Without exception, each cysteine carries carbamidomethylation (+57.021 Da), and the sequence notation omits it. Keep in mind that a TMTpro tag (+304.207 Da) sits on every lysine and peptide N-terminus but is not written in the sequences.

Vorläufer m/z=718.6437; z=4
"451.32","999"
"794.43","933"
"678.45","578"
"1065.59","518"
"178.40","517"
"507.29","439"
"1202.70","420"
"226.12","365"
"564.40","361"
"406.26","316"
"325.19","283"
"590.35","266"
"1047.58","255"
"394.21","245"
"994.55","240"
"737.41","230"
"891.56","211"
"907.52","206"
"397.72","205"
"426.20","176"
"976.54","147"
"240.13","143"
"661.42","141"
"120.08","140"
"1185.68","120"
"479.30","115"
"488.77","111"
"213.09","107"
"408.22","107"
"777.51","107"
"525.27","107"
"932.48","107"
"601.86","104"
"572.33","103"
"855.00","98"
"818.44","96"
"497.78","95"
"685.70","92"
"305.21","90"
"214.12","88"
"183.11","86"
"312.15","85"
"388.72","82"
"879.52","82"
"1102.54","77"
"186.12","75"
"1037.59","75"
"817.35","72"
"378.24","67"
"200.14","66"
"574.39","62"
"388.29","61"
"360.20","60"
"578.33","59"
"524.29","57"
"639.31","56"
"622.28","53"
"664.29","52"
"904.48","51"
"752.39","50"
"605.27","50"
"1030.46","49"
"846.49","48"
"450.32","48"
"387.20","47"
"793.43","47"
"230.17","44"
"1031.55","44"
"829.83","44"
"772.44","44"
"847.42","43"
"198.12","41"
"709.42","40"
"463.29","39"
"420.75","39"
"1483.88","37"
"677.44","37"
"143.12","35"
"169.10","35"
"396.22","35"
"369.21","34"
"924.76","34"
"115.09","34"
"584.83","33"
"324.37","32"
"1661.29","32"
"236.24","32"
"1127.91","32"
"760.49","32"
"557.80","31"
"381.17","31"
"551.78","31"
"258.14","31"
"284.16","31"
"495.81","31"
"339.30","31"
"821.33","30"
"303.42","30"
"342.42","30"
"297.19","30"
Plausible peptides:
#1 TPSFGISAPQVS(ph)IPDVNVNLK - 0.99
Molecular formula: C114[13C]14H210N27[15N]4O40P | Precursor mass error: +0.6 ppm | Share of listed intensity explained: 67% | Bond coverage: 14 of 20 | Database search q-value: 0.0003 | From protein: Neuroblast differentiation-associated protein AHNAK (AHNAK, Q09666) | Residues: 5184-5204 | Organism: Homo sapiens | Measured neutral mass: 2870.546 Da | Order not shown by the fragments: P2-S3, P9-I13, P14-D15
Fragment assignments:
- y1, 451.32
- b5, 794.43
- y3, 678.45
- b8, 1065.59
- y8, 1202.70
- PQ internal, 226.12
- y2, 564.40
- b1, 406.26
- PQV internal, 325.19
- b3, 590.35
- b8-H2O, 1047.58
- b7, 994.55
- b4, 737.41
- y5, 891.56
- b6, 907.52
- PDVN internal, 426.20
- b7-H2O, 976.54
- GIS-H2O internal, 240.13
- y3-NH3, 661.42
- Imm-F, 120.08
- y8-NH3, 1185.68
- PD internal, 213.09
- y4, 777.51
- PDVNV internal, 525.27
- y8++, 601.86
- b3-H2O, 572.33
- y13-H3PO4++, 855.00
- whole tag, 305.21
- VN internal, 214.12
- PDV internal, 312.15
- a6, 879.52
- VN-CO internal, 186.12
- a8, 1037.59
- PDVNVN internal, 639.31
- PQVS(ph)I internal, 605.27
- PQ-CO internal, 198.12
- a4, 709.42
- y11-H3PO4, 1483.88
- AP internal, 169.10
- APQV internal, 396.22
- ISAP internal, 369.21
- y4-NH3, 760.49
- GIS internal, 258.14
- y6++, 495.81

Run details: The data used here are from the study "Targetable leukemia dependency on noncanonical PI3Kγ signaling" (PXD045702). Source species: Homo sapiens. The sample: extract: phosphopeptide enrichment (Fe-NTA). Protein cleavage by trypsin. The spectra come from Orbitrap Fusion Lumos, and fragmentation was by HCD.